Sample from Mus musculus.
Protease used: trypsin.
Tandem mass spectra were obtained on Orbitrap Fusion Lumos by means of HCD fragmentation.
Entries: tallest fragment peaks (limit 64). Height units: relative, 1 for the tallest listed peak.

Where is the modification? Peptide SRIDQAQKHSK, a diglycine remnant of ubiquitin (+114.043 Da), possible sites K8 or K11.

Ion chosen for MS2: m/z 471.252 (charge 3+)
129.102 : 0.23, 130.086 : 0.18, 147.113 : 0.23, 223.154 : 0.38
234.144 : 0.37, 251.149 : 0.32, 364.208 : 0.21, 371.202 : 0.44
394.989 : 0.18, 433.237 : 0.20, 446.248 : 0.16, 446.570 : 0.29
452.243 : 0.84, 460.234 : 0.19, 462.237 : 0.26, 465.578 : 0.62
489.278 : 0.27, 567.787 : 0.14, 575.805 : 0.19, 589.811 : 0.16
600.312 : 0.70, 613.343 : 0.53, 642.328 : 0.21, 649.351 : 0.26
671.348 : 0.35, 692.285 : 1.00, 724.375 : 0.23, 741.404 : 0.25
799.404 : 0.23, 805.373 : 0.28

A fit to y1+ at 147.113, y2+ at 234.144 and b9++ at 589.811 is obtained with K8 and not with K11. It sits on K8: SRIDQAQK[GG]HSK.

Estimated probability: 0.99
Assignments:
m/z 129.102: y1-H2O+
m/z 130.086: y1-NH3+
m/z 147.113: y1+
m/z 234.144: y2+
m/z 371.202: y3+
m/z 462.237: y7-NH3++
m/z 465.578: p-NH3+++
m/z 575.805: y9-H2O++
m/z 589.811: b9++
m/z 600.312: b5+
m/z 613.343: y4+
m/z 671.348: b6+
m/z 724.375: y5-NH3+
m/z 741.404: y5+
m/z 799.404: b7+